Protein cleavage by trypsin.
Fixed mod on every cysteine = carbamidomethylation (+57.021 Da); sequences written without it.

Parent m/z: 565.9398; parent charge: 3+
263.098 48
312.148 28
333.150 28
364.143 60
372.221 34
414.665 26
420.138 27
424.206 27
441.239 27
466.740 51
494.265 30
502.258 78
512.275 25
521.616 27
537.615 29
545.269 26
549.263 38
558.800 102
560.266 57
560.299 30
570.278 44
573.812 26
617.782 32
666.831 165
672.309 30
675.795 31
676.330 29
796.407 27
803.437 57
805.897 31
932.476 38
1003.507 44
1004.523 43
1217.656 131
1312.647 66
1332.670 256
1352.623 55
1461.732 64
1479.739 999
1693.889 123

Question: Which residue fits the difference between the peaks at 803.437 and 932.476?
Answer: Here the gap is 129.039, a match for glutamate (E) with its residue mass of 129.043.

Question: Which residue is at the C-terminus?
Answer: Lysine, symbol K.

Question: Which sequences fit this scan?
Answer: SEFDTLAEYKEHVK
Confidence: 99%

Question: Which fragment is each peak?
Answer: {"512.275": "y4", "803.437": "y6", "932.476": "y7", "466.740": "y7++", "1003.507": "y8", "502.258": "y8++", "558.800": "y9++", "1217.656": "y10", "1332.670": "y11", "666.831": "y11++", "1479.739": "y12", "364.143": "b3", "494.265": "y4-H2O", "1461.732": "y12-H2O", "560.266": "parent-NH3+++", "263.098": "FD internal"}